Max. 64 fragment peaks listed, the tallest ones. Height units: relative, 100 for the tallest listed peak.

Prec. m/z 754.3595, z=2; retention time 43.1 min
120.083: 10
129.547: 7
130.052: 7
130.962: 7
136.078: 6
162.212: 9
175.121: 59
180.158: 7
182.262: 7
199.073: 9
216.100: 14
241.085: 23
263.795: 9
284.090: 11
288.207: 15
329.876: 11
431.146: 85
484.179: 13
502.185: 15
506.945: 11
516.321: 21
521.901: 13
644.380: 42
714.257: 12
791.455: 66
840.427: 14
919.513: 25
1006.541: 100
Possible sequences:
  [Carbamyl]-SQDGASQFQEVIR, high
Modified residues: carbamylation on the N-terminus | Theoretical neutral mass: 1506.7063 Da | Explained intensity: 58% | Backbone bonds with an ion: 7 of 12 | Protein: UTP--glucose-1-phosphate uridylyltransferase (UGP2, Q16851) | Residues: 13-25 | Taxon: Homo sapiens | Residues the ladder does not order: S1-A5, E10-V11
Ions assigned:
120.083: 10 = imm F
129.547: 7 = unassigned
130.052: 7 = unassigned
130.962: 7 = unassigned
136.078: 6 = unassigned
162.212: 9 = unassigned
175.121: 59 = y1
180.158: 7 = unassigned
182.262: 7 = unassigned
199.073: 9 = unassigned
216.100: 14 = internal-SQ
241.085: 23 = unassigned
263.795: 9 = unassigned
284.090: 11 = unassigned
288.207: 15 = y2
329.876: 11 = unassigned
431.146: 85 = unassigned
484.179: 13 = b5-H2O
502.185: 15 = unassigned
506.945: 11 = unassigned
516.321: 21 = y4
521.901: 13 = unassigned
644.380: 42 = y5
714.257: 12 = unassigned
791.455: 66 = y6
840.427: 14 = unassigned
919.513: 25 = y7
1006.541: 100 = y8

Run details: Sample organism: Homo sapiens. For these spectra the fragmentation method was HCD.